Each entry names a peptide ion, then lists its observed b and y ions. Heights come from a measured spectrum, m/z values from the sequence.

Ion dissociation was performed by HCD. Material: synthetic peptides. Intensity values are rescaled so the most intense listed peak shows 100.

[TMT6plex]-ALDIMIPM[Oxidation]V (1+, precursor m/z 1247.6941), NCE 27
'362.174','7' y3
'414.291','2' b2
'475.258','1' y4
'529.318','11' b3
'642.402','11' b4
'773.443','44' b5
'886.527','100' b6
'983.580','1' b7
'1130.615','2' b8

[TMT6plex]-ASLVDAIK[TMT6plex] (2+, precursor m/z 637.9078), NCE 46
'301.207','60' b1
'376.276','63' y1
'388.239','100' b2
'489.360','18' y2
'501.323','56' b3
'560.397','35' y3
'600.392','19' b4
'675.424','11' y4
'715.419','79' b5
'774.492','5' y5
'786.456','15' b6
'887.576','1' y6
'899.540','2' b7
'974.608','2' y7

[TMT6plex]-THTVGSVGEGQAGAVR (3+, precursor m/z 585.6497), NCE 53
'175.119','60' y1
'234.642','63' b2(2+)
'274.187','7' y2
'285.166','61' b3(2+)
'331.218','69' b1
'334.700','3' b4(2+)
'345.224','4' y3
'363.211','11' b5(2+)
'402.246','23' y4
'406.727','3' b6(2+)
'456.261','6' b7(2+)
'468.277','100' b2
'473.283','22' y5
'569.324','31' b3
'601.342','2' y6
'658.363','24' y7
'668.393','4' b4
'725.414','6' b5
'787.406','3' y8
'812.446','2' b6
'844.427','14' y9
'1087.549','2' y12

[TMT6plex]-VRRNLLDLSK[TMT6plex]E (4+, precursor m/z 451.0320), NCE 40
'148.060','8' y1
'252.499','7' b4(3+)
'290.194','5' b5(3+)
'321.224','2' b3(2+)
'327.889','4' b6(3+)
'366.231','100' b7(3+)
'378.246','2' b4(2+)
'403.926','3' b8(3+)
'432.936','2' b9(3+)
'434.788','3' b5(2+)
'491.330','5' b6(2+)
'505.318','21' y2
'548.843','32' b7(2+)
'552.022','2' b10(3+)
'592.350','19' y3
'605.385','2' b8(2+)
'648.901','3' b9(2+)
'705.434','6' y4

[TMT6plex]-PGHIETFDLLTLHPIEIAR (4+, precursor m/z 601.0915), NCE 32
'175.119','4' y1
'246.156','1' y2
'261.155','28' b3(2+)
'317.697','17' b4(2+)
'349.713','17' y6(2+)
'359.240','6' y3
'382.219','39' b5(2+)
'384.244','7' b2
'418.243','16' y7(2+)
'432.742','17' b6(2+)
'474.785','3' y8(2+)
'488.283','9' y4
'506.277','3' b7(2+)
'521.303','67' b3
'525.309','7' y9(2+)
'563.790','52' b8(2+)
'568.649','4' b13(3+)
'581.851','9' y10(2+)
'620.332','33' b9(2+)
'634.387','7' b4
'638.393','10' y11(2+)
'673.374','1' y17(3+)
'676.874','9' b10(2+)
'695.906','13' y12(2+)
'698.420','100' y6
'719.403','17' b17(3+)
'727.398','7' b11(2+)
'763.430','4' b5
'769.440','10' y13(2+)
'819.964','17' y14(2+)
'835.478','25' y7
'864.478','1' b6
'884.486','12' y15(2+)
'948.562','7' y8
'1011.546','1' b7
'1049.610','7' y9
'1126.573','3' b8
'1162.694','3' y10

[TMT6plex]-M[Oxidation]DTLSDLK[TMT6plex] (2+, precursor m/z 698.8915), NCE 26
'376.276','17' y1
'377.206','9' b1
'489.360','100' y2
'492.233','26' b2
'593.280','6' b3
'604.387','6' y3
'706.364','9' b4
'793.396','3' b5
'804.503','9' y5
'905.551','36' y6
'908.423','59' b6
'1020.577','16' y7

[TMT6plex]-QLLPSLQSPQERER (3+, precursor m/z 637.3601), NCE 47
'175.119','32' y1
'230.635','7' y3(2+)
'304.162','12' y2
'358.229','100' b1
'407.712','5' y6(2+)
'451.228','2' y7(2+)
'460.263','3' y3
'471.313','82' b2
'584.397','46' b3
'663.842','2' y11(2+)
'681.450','2' b4
'768.482','8' b5
'814.417','2' y6
'901.449','1' y7

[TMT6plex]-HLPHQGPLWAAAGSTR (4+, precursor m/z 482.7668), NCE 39
'175.119','21' y1
'246.132','2' y5(2+)
'276.167','5' y2
'281.651','1' y6(2+)
'289.187','2' b3(2+)
'300.506','5' b6(3+)
'357.716','15' b4(2+)
'363.199','13' y3
'367.229','25' b1
'420.220','92' y4
'421.745','43' b5(2+)
'432.579','4' b9(3+)
'450.256','97' b6(2+)
'456.258','3' b10(3+)
'480.313','52' b2
'491.257','84' y5
'498.782','29' b7(2+)
'555.325','100' b8(2+)
'562.294','68' y6
'577.366','2' b3
'633.331','30' y7
'648.364','22' b9(2+)
'683.883','26' b10(2+)
'714.425','25' b4
'719.401','4' b11(2+)
'819.411','2' y8
'842.483','7' b5
'899.505','5' b6

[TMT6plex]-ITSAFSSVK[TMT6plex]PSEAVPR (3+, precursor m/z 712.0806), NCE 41
'175.119','46' y1
'186.124','2' y3(2+)
'272.172','58' y2
'343.254','66' b1
'371.240','9' y3
'442.277','60' y4
'444.302','31' b2
'531.334','37' b3
'556.835','13' y8(2+)
'571.320','6' y5
'602.371','61' b4
'606.369','7' y9(2+)
'649.885','10' y10(2+)
'658.352','11' y6
'690.419','53' b9(2+)
'693.401','11' y11(2+)
'749.440','32' b5
'755.405','100' y7
'766.935','10' y12(2+)
'782.461','6' b11(2+)
'802.454','6' y13(2+)
'836.472','22' b6
'845.970','9' y14(2+)
'846.982','39' b12(2+)
'882.501','18' b13(2+)
'896.494','24' y15(2+)
'923.504','26' b7
'932.035','2' b14(2+)
'980.561','5' b15(2+)
'1022.572','12' b8
'1112.662','13' y8
'1211.731','7' y9
'1298.763','8' y10
'1385.795','12' y11
'1532.863','8' y12
'1603.901','3' y13
'1690.932','3' y14

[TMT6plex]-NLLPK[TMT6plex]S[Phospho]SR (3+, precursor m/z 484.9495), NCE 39
'175.119','44' y1
'262.151','23' y2
'344.213','51' b1
'457.297','100' b2
'512.850','9' b5(2+)
'570.381','37' b3

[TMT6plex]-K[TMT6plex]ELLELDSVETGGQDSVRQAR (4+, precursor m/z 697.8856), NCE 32
'175.119','31' y1
'246.156','3' y2
'294.218','11' b1(2+)
'358.712','92' y6(2+)
'374.215','7' y3
'415.281','53' b3(2+)
'416.225','6' y7(2+)
'471.823','44' b4(2+)
'480.254','3' y8(2+)
'508.765','3' y9(2+)
'536.344','77' b5(2+)
'537.276','9' y10(2+)
'587.800','65' y11(2+)
'592.886','36' b6(2+)
'650.400','100' b7(2+)
'652.321','35' y12(2+)
'701.855','16' y13(2+)
'716.416','6' y6
'743.450','25' b9(2+)
'745.371','76' y14(2+)
'802.885','39' y15(2+)
'805.776','6' b18(3+)
'807.971','42' b10(2+)
'848.462','4' b19(3+)
'858.495','5' b11(2+)
'859.427','24' y16(2+)
'872.141','16' b20(3+)
'887.006','4' b12(2+)
'915.517','6' b13(2+)
'923.948','30' y17(2+)
'980.490','15' y18(2+)
'1037.032','21' y19(2+)
'1071.681','4' b5
'1101.553','6' y20(2+)